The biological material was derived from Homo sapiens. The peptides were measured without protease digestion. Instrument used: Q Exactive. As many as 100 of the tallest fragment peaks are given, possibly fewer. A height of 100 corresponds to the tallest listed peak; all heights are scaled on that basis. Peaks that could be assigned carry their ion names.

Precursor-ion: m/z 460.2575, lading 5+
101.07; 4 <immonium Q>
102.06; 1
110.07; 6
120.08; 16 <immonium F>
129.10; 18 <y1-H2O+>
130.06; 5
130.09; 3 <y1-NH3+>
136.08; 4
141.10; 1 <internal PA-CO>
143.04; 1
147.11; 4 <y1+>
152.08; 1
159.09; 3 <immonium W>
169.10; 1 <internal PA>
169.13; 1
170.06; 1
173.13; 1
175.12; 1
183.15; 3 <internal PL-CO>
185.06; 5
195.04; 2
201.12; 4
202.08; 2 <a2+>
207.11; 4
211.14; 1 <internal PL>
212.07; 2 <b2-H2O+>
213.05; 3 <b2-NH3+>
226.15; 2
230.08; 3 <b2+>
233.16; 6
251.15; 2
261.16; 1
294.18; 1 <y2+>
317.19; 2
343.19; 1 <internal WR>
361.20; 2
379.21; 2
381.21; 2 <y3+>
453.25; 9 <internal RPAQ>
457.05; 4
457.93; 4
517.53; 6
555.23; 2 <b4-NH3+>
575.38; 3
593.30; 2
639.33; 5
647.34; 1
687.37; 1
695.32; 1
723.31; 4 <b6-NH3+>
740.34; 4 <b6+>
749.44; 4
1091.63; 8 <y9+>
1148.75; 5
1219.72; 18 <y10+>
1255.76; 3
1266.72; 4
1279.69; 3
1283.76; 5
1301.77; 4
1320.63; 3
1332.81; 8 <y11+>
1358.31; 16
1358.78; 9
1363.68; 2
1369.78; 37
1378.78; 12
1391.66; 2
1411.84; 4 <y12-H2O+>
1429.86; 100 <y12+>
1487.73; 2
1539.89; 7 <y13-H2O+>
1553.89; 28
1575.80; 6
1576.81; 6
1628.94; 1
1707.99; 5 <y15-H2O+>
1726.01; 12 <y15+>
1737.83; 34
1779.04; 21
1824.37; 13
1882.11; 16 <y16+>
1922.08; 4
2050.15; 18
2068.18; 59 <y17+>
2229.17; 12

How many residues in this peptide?
19 amino acid residues.

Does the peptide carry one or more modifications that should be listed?
No reportable modification.

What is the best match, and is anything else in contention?
DNWRPAQPLKNRQIKASFK
Assignment confidence: 0.99

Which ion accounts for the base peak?
Assignment for m/z 1429.86: y12+, i.e. the last 12 residues (PLKNRQIKASFK), charge 1+.